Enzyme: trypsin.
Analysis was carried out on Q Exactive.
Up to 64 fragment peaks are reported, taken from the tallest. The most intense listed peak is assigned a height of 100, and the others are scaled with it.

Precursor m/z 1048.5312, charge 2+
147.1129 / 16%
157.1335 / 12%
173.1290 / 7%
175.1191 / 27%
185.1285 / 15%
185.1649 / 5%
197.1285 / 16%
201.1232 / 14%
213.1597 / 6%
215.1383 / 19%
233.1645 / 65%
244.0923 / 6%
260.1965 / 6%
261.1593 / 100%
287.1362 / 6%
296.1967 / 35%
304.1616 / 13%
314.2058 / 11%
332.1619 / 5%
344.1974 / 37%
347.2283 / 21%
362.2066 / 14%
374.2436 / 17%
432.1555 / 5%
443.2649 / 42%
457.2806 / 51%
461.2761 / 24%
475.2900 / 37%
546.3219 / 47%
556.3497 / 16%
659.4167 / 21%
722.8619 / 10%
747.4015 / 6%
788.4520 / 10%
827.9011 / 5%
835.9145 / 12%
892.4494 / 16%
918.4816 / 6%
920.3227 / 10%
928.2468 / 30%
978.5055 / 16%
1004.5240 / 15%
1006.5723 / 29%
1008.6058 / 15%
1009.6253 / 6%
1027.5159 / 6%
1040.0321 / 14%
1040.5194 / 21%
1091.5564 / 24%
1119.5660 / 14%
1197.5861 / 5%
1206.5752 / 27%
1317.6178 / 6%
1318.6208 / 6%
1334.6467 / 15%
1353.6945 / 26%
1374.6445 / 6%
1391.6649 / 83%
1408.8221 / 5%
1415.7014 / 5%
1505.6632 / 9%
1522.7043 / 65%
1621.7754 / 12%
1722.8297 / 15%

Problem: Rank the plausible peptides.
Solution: IFITVM(ox)GQDSAEEIAQSIK
Assignment confidence: 98%

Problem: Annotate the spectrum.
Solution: 261.1593 b2, 1522.7043 y14, 233.1645 a2, 457.2806 b4-H2O, 546.3219 y5, 344.1974 FIT-H2O internal, 475.2900 b4, 296.1967 ITV-H2O internal, 461.2761 FITV internal, 347.2283 y3, 215.1383 IT internal, 374.2436 b3, 556.3497 b5-H2O, 197.1285 IT-H2O internal, 147.1129 y1, 185.1285 IA internal, 1722.8297 y16, 201.1232 TV internal, 362.2066 FIT internal, 157.1335 IA-CO internal, 1621.7754 b15, 314.2058 ITV internal, 788.4520 y7, 173.1290 TV-CO internal, 244.0923 QD internal, 260.1965 y2, 287.1362 AQS internal

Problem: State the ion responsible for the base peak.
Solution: m/z 261.1593: b2, the first 2 residues (IF), charge 1+.

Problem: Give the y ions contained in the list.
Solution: y1, y2, y3, y5, y7, y14 and y16.

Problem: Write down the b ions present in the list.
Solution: b2, b3, b4 and b15.